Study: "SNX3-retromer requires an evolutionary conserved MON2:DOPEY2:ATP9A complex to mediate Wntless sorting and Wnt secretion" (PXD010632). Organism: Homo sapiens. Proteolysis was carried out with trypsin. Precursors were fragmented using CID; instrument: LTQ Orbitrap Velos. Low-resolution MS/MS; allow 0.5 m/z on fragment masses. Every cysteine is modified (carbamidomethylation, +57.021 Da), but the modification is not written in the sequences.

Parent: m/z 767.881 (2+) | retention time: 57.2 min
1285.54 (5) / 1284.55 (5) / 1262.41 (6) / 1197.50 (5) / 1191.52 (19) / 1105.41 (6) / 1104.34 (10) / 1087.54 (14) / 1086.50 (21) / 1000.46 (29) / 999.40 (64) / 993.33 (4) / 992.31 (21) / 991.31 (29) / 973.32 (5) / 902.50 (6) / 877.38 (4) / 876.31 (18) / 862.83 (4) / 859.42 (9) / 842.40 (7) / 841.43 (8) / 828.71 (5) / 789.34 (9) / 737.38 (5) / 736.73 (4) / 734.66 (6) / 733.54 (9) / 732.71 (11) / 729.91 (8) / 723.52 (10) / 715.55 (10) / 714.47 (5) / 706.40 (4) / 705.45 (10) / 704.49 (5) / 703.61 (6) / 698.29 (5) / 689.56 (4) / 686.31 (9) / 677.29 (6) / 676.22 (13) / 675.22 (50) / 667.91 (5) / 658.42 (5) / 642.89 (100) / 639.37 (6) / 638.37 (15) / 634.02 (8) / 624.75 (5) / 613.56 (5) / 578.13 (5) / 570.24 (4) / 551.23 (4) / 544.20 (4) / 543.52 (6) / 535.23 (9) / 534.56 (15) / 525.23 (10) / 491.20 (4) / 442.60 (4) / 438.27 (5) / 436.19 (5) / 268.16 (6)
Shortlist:
* YSPTSPTYSPTTPK[Label:13C(6)15N(2)]	strong, 95%
Modified residues: a heavy SILAC label on K14 | Chemical formula: C63[13C]6H103N13[15N]2O24 | Monoisotopic mass: 1533.7442 Da | Matched intensity: 40% | Bonds covered: 7 of 13 | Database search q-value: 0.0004 | Protein match: DNA-directed RNA polymerase II subunit RPB1 (POLR2A, P24928) | Residues whose order the peaks leave open: P3-T4, T7-Y8, P10-K14
Peak labels: 436.19 = y(4)-H2O; 551.23 = y(5); 634.02 = y(12)-H2O^2+; 638.37 = y(6); 639.37 = y(6) isotope; 642.89 = y(12)^2+; 686.31 = y(13)^2+; 902.50 = y(8); 999.40 = y(9); 1000.46 = y(9) isotope; 1086.50 = y(10); 1087.54 = y(10) isotope; 1284.55 = y(12); 1285.54 = y(12) isotope